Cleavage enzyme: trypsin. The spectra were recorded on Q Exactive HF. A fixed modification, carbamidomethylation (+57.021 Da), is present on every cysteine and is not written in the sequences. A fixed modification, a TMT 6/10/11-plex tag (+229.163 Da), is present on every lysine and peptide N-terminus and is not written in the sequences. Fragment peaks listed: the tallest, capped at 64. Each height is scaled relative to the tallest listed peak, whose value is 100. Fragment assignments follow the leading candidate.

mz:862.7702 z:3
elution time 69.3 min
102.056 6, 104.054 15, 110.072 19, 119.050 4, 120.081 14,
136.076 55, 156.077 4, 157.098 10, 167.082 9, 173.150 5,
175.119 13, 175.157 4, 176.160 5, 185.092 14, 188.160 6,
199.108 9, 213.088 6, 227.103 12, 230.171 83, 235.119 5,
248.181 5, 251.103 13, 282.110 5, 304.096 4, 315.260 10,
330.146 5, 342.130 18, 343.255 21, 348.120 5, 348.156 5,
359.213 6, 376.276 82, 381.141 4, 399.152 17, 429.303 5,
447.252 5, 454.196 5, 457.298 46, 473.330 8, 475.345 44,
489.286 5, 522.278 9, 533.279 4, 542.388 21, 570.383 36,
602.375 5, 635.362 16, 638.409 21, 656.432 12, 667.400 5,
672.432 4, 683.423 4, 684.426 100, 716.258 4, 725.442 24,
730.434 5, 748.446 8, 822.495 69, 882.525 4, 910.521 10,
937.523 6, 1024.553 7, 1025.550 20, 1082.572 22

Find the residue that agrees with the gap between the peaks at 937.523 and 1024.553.
That is a gap of 87.030, so it matches serine (S) (residue mass 87.032).

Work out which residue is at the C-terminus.
Lysine (K).

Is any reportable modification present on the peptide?
No, there is none to report.

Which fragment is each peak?
y1 +K (376.276), y2 +V (475.345), y3 +Y (638.409), y4 +S (725.442), y5 +P (822.495), y6 +D (937.523), y7 +S (1024.553), b1 +L (343.255), b2 +N (457.298), b3 +I (570.383), b4 +N (684.426), b6 +PE (910.521), b7 +D (1025.550), b8 +G (1082.572), b4-NH3 (667.400), a1 (315.260), a2 (429.303), a3 (542.388), a4 (656.432), a6 (882.525), internal-PS-CO (157.098), internal-PS-H2O (167.082), internal-PS (185.092), internal-PE-CO (199.108), internal-DP (213.088), internal-PE (227.103), internal-YS (251.103), internal-DGM (304.096), internal-PSY-H2O (330.146), internal-PED (342.130), internal-PSY (348.156), internal-PEDG (399.152), immonium E (102.056), immonium M (104.054), immonium Y (136.076), intact tag (230.171)

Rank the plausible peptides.
LNINPEDGMADYSDPSYVK
Confidence in the match: 99%

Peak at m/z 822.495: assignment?
At m/z 822.495: y5, corresponding to the last 5 residues (PSYVK), charge 1+.

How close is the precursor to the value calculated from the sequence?
Computed m/z 862.7648, giving +6.3 ppm error.